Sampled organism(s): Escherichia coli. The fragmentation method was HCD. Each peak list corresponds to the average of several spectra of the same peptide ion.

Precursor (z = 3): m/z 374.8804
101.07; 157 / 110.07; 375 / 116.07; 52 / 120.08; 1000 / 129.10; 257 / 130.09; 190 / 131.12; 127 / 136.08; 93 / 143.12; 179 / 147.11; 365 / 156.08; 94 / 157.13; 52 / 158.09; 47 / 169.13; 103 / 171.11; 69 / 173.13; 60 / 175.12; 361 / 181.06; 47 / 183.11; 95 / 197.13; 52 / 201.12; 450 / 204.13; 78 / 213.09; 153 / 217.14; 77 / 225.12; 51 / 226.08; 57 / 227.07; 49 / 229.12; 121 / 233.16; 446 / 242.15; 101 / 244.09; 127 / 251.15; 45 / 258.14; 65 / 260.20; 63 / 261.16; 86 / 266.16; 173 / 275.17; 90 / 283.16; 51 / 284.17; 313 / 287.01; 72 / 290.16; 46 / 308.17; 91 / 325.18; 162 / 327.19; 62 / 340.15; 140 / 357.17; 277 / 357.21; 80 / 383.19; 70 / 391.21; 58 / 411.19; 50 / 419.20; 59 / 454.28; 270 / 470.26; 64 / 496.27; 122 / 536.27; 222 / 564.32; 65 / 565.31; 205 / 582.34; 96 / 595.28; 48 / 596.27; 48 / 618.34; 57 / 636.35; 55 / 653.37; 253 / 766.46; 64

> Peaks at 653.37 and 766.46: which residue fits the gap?
The residue mass of leucine or isoleucine (L/I) is 113.08, which matches the gap of 113.09.

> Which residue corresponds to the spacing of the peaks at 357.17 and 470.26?
They sit 113.09 apart, and that matches leucine or isoleucine (L/I) (residue mass 113.08).

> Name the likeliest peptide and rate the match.
IQDLAQGIHK
Assignment confidence: secure, 99%

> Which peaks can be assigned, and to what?
immonium Q: 101.07
immonium H: 110.07
y1-H2O: 129.10
y1-NH3: 130.09
y1: 147.11
b2-NH3: 225.12
b2: 242.15
y2-H2O: 266.16
y5-NH3^2+: 283.16
y2: 284.17
int GIH: 308.17
y6^2+: 327.19
b3-NH3: 340.15
b3: 357.17
y4: 454.28
b4: 470.26
y9-H2O^2+: 496.27
y5-NH3: 565.31
y5: 582.34
y6-NH3: 636.35
y6: 653.37
y7: 766.46

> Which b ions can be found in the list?
b2, b3 and b4.

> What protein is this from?
Constitutive lysine decarboxylase (ldcC, P52095), residues 586 to 595.